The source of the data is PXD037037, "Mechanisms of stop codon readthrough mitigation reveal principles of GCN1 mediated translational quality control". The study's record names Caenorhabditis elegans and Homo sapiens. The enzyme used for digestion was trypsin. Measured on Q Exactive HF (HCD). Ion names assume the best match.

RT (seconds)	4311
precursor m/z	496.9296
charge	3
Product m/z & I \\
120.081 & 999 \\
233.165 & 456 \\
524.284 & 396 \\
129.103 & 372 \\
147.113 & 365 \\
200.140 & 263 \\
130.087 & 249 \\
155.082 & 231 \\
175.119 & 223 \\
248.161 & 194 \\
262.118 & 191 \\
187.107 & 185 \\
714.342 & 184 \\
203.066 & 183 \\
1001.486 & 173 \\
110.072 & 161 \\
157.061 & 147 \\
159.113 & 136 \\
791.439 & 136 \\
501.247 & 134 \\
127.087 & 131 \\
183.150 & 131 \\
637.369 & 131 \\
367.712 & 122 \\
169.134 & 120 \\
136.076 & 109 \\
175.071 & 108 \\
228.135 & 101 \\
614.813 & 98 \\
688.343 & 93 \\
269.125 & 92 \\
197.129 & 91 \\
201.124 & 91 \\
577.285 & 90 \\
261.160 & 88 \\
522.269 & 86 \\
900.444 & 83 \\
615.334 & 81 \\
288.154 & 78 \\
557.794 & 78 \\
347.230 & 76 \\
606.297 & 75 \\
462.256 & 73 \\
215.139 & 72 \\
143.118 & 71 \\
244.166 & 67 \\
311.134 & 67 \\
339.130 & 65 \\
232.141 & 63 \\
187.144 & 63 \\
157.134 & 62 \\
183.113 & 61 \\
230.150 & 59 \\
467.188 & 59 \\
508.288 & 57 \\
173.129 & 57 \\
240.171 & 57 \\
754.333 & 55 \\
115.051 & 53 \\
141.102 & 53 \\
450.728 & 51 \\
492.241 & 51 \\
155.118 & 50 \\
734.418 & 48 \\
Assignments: [(147.113, "y1 +K"), (248.161, "y2 +T"), (347.230, "y3 +V"), (462.256, "y4 +D"), (577.285, "y5 +D"), (714.342, "y6 +H"), (900.444, "y7 +K[Carboxymethyl]"), (450.728, "y7++"), (1001.486, "y8 +T"), (501.247, "y8++"), (557.794, "y9++ +L"), (614.813, "y10++ +N"), (688.343, "y11++ +F"), (261.160, "b2 +LF"), (129.103, "y1-H2O"), (130.087, "y1-NH3"), (230.150, "y2-H2O"), (492.241, "y8-H2O++"), (606.297, "y10-NH3++"), (233.165, "a2"), (173.129, "internal VT-CO"), (183.113, "internal VT-H2O"), (187.144, "internal LT-CO"), (197.129, "internal LT-H2O"), (200.140, "internal NL-CO"), (201.124, "internal VT"), (215.139, "internal LT"), (228.135, "internal NL"), (262.118, "internal FN"), (288.154, "internal TK[Carboxymethyl]"), (467.188, "internal HDDV"), (110.072, "imm(H)"), (120.081, "imm(F)")]
Possible identities:
1) LFNLTK[Carboxymethyl]HDDVTK (0.75)